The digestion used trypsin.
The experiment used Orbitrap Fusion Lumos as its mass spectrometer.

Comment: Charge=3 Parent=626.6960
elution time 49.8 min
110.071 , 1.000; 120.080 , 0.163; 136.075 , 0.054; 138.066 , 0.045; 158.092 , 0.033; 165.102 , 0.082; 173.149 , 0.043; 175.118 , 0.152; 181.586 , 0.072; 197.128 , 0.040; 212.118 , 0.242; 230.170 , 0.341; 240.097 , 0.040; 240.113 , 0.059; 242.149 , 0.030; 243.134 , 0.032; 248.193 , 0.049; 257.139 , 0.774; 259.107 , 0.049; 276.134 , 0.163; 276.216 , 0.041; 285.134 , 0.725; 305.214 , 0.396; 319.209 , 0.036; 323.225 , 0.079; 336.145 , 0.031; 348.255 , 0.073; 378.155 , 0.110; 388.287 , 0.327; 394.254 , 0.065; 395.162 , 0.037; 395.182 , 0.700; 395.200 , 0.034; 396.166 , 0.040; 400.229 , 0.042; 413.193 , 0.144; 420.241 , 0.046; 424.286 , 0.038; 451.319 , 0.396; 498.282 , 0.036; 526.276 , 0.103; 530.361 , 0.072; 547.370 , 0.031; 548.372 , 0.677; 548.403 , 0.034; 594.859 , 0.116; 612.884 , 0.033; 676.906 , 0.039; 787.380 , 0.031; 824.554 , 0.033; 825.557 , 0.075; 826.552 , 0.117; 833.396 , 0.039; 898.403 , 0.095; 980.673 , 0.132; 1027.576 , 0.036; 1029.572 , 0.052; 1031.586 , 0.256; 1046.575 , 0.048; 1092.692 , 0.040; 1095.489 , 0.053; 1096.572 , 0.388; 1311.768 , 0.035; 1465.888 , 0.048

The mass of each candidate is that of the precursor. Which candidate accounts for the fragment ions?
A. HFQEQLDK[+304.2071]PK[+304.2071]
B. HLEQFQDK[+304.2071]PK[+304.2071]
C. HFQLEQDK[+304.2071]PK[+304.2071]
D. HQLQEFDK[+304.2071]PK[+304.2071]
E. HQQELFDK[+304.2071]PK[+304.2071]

C. Matched b and y fragment ions: 7 for A, 4 for B, 9 for C, 4 for D and 4 for E.

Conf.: secure, 99%
Peak identities:
imm(H)	110.071
a2	257.139
b2	285.134
b3-H2O	395.182
y2	548.372
intact tag	305.214
y1	451.319
imm(F)	120.080
internal-FQ	276.134
b3	413.193
y3	980.673
b4	526.276
b7	898.403
y2-H2O	530.361
y7	1465.888
b3-NH3	396.166
y6++	676.906
a4	498.282
internal-LE	243.134
internal-QL	242.149